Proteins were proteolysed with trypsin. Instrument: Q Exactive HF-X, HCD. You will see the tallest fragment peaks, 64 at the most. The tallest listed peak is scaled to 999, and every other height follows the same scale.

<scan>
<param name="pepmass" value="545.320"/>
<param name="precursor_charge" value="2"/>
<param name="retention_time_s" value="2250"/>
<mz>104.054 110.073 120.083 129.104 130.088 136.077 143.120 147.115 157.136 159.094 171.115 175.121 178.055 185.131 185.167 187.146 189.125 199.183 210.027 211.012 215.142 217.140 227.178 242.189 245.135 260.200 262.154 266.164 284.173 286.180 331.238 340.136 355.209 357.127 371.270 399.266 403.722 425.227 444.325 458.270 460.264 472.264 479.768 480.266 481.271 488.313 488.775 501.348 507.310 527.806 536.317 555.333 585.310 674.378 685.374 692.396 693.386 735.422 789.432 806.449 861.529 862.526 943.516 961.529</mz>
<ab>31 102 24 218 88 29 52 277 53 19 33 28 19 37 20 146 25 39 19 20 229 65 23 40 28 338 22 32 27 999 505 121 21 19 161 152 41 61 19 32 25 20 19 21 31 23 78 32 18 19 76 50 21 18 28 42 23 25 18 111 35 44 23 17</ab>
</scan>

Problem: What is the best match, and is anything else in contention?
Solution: LGINHSLAHK - very likely; or LGINHSIAHK - long shot

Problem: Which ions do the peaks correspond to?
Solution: 110.073: H immonium | 129.104: y1-H2O | 130.088: y1-NH3 | 143.120: a2 | 147.115: y1 | 171.115: b2 | 266.164: y2-H2O | 284.173: y2 | 355.209: y3 | 403.722: y7++ | 460.264: y8++ | 472.264: b9++ | 479.768: y9-H2O++ | 480.266: y9-NH3++ | 488.775: y9++ | 536.317: p-H2O++ | 555.333: y5 | 674.378: y6-H2O | 692.396: y6 | 735.422: b7 | 789.432: b8-NH3 | 806.449: b8 | 943.516: b9

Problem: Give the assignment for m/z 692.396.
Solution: It is y6 at m/z 692.396: the last 6 residues (HSLAHK), charge 1+.

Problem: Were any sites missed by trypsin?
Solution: The peptide contains none.